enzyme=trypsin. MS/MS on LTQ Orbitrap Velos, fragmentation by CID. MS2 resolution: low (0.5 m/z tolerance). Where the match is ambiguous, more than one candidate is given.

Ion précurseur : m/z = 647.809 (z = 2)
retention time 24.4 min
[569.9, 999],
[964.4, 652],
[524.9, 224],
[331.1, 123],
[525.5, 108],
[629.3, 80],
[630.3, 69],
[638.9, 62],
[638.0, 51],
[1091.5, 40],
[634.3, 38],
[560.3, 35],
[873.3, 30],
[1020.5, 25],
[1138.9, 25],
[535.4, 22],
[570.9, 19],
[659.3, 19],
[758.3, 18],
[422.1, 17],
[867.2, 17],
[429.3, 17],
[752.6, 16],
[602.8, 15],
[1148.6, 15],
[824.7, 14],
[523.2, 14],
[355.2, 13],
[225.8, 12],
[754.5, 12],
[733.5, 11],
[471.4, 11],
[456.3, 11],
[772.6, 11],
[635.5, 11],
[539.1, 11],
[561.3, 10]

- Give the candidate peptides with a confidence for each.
  GVC[Propionamide]PDQTTFAGK (fairly high, 90%)

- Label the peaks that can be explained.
  331.1 (b3); 524.9 (b5-H2O); 569.9 (y10^2); 638.9 (prec-H2O^2); 873.3 (b8); 964.4 (y9); 1020.5 (b9); 1091.5 (b10)

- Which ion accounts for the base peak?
  The peak at m/z 569.9 is y10^2: the last 10 residues (CPDQTTFAGK), charge 2+.